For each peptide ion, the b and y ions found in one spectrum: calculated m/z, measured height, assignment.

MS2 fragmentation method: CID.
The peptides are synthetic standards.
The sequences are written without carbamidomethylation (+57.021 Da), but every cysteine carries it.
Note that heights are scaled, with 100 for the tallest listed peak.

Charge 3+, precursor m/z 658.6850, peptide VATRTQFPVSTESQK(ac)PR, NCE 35
272.160	36	b3+
329.188	5	y5++
393.709	4	y6++
402.722	4	b7++
428.262	3	b4+
442.277	36	y3+
444.233	8	y7++
451.248	12	b8++
487.749	20	y8++
500.782	39	b9++
529.309	2	b5+
537.283	1	y9++
544.298	13	b10++
570.336	20	y4+
585.809	33	y10++
594.822	6	b11++
702.859	19	b13++
766.889	29	b14++
786.410	22	y6+
804.436	34	b7+
851.942	100	b15++
887.458	13	y7+
900.468	3	b16++
901.489	3	b8+
902.471	10	y15++
937.990	10	y16++
974.490	27	y8+
1000.557	19	b9+
1073.559	3	y9+
1087.589	6	b10+
1170.611	4	y10+
1188.637	2	b11+
1317.680	2	y11+

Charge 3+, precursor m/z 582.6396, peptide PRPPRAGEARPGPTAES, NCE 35
254.161	12	b2+
302.688	4	b5++
366.717	1	b7++
431.238	8	b8++
443.225	1	y9++
466.757	5	b9++
504.230	6	y5+
507.746	1	y10++
536.257	5	y11++
544.807	6	b10++
561.251	1	y6+
571.775	2	y12++
621.844	1	b12++
649.826	4	y13++
658.304	6	y7+
698.352	4	y14++
746.879	100	y15++
756.413	1	b15++
885.442	7	y9+
1142.544	3	y12+

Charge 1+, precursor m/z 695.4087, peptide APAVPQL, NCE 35
260.160	1	y2+
339.203	5	b4+
357.213	100	y3+
436.255	1	b5+
456.282	4	y4+
564.314	7	b6+
624.372	1	y6+

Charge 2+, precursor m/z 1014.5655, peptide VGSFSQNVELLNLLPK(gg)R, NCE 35
417.257	2	y2+
514.310	100	y3+
606.288	1	b6+
627.394	40	y4+
720.331	3	b7+
740.478	13	y5+
819.400	8	b8+
854.521	42	y6+
893.005	2	y14++
927.510	2	b16++
936.521	3	y15++
948.442	4	b9+
965.031	2	y16++
967.605	22	y7+
1061.526	4	b10+
1080.689	16	y8+
1174.610	8	b11+
1209.731	27	y9+
1288.653	3	b12+
1308.800	8	y10+
1401.737	15	b13+
1422.843	8	y11+
1514.821	19	b14+
1550.901	2	y12+
1637.933	1	y13+
1854.012	2	b16+

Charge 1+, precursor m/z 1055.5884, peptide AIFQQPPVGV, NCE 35
371.229	4	y4+
468.282	100	y5+
588.314	8	b5+
596.340	7	y6+
685.367	6	b6+
724.399	3	y7+
871.467	8	y8+
881.488	48	b8+
938.509	18	b9+